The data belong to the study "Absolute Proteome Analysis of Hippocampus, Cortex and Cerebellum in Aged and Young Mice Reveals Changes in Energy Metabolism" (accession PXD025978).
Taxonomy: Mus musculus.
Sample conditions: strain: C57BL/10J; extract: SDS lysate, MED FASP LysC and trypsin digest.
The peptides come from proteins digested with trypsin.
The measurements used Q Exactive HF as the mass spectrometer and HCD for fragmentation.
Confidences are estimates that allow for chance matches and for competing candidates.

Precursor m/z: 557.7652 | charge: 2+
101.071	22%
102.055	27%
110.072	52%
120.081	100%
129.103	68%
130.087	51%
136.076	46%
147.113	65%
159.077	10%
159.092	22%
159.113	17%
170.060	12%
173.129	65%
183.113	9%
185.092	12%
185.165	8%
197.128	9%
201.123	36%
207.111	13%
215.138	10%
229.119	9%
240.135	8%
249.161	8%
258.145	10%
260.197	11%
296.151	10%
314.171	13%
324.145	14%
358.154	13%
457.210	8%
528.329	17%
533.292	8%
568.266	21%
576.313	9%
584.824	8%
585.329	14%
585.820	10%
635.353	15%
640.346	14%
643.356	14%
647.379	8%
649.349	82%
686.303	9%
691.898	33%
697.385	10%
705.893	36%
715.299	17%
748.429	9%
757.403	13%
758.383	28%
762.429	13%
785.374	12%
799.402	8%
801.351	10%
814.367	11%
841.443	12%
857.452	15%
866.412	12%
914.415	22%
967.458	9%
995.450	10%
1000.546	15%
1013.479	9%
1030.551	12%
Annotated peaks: y1+ = 147.113; y6+ = 686.303; y7+ = 785.374; y8+ = 914.415; y9+ = 1013.479; b2+ = 201.123; y1-H2O+ = 129.103; y1-NH3+ = 130.087; b2-H2O+ = 183.113; a2+ = 173.129; Imm-E = 102.055; Imm-Y = 136.076
Suggested sequence: TVEVACYVCK (prob. 0.90)
Modifications: none
Formula: C48H79N11O15S2
Intensity explained: 32%
Cleavages seen: 5 of 9
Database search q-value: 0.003
Protein match: Dual specificity mitogen-activated protein kinase kinase 4 (Map2k4, P47809)
Location: 372-381
Measured neutral mass: 1113.516 Da
Order not fixed by the main ion series: A5-C9